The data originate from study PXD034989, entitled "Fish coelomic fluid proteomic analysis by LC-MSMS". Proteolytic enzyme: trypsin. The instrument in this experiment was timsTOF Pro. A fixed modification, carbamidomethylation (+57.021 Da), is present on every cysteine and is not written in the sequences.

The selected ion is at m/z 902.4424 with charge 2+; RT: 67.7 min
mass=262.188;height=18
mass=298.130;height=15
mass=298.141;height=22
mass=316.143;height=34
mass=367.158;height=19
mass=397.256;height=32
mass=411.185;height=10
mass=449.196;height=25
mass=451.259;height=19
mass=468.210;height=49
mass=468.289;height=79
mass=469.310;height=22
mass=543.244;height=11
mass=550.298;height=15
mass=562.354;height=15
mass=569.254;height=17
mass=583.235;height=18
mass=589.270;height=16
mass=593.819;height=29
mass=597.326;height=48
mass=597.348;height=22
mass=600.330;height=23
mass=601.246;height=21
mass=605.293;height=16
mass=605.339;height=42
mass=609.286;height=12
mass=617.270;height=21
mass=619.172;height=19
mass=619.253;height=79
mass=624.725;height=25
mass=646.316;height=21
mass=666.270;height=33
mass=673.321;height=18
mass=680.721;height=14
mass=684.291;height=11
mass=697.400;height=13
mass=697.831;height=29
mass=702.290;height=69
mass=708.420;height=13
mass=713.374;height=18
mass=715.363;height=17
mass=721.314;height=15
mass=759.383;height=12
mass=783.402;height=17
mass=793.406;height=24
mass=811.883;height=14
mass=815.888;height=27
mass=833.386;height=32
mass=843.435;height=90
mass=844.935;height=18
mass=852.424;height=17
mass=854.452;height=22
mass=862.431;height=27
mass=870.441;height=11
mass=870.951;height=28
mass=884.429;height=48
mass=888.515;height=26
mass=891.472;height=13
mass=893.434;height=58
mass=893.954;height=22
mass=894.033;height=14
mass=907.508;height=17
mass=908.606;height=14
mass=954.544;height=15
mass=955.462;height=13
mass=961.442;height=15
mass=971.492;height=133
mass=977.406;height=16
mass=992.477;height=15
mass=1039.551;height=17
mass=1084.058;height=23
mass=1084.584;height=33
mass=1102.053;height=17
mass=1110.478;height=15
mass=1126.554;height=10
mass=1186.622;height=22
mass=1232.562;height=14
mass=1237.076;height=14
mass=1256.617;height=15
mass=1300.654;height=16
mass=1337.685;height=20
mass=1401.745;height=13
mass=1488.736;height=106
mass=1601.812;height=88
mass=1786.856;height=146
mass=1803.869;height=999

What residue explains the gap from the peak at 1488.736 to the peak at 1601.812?
Spacing 113.076 -> leucine or isoleucine (L/I), residue mass 113.084.

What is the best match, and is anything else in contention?
DSLSTDTLQM[Oxidation]VEAHIK, 99%

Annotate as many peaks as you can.
- b3-H2O+, 298.141
- y3+, 397.256
- y4-NH3+, 451.259
- y4+, 468.289
- y5+, 597.326
- b6-H2O+, 601.246
- b6+, 619.253
- b7-H2O+, 702.290
- b8+, 833.386
- y7+, 843.435
- y15++, 844.935
- prec-CH4SO++, 870.441
- prec-H2O++, 893.434
- b9+, 961.442
- y8+, 971.492
- y9+, 1084.584
- y11+, 1300.654
- y13+, 1488.736
- y14+, 1601.812
- prec+, 1803.869

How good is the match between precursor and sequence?
Compared with the calculated m/z (902.4433), the error amounts to -1.0 ppm.

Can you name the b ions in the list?
b6, b8 and b9.

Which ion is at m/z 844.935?
What appears at m/z 844.935 is y15++, namely the last 15 residues (SLSTDTLQMVEAHIK), charge 2+.